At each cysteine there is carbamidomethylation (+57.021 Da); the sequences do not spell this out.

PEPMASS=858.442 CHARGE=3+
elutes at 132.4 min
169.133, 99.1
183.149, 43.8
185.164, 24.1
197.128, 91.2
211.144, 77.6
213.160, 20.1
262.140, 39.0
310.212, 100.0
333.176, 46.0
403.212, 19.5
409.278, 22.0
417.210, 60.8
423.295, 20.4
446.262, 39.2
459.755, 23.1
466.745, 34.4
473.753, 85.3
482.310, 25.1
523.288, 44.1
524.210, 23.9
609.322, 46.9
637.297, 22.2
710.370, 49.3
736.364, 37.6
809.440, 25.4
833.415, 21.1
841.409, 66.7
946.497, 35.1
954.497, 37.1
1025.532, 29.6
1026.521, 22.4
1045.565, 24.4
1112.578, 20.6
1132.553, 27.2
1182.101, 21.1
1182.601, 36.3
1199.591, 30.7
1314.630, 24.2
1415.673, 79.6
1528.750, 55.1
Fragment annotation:
* 262.14 = y2
* 333.18 = y3
* 446.26 = y4
* 609.32 = y5
* 710.37 = y6
* 841.41 = y7
* 954.50 = y8
* 1025.53 = y9
* 1199.59 = y11
* 1314.63 = y12
* 1415.67 = y13
* 1528.75 = y14
* 1132.55 = y21(2+)
* 1182.10 = y22(2+)
* 211.14 = b2
* 310.21 = b3
* 423.30 = b4
* 809.44 = b8
* 946.50 = b9
* 473.75 = b9(2+)
* 1045.57 = b10
* 523.29 = b10(2+)
* 183.15 = a2
* 169.13 = internal PV-CO
* 185.16 = internal VL-CO
* 197.13 = internal PV
* 213.16 = internal VL
* 409.28 = internal PVLV
* 1182.60 = y22(2+) isotope
Match: IPVLVDGDHVITDSSAIMTYLADK [firm, 99%]
PTMs: none
Elemental formula: C114H185N27O38S
Intensity explained: 81%
Backbone bonds with an ion: 17 of 23
Taxon: Ruegeria pomeroyi
Measured neutral mass: 2572.304 Da

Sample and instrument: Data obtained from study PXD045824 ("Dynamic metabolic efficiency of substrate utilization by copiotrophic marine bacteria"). The study covers Alteromonas macleodii and Ruegeria pomeroyi DSS-3. Proteolysis was carried out with trypsin. Analysis was carried out on Orbitrap Fusion.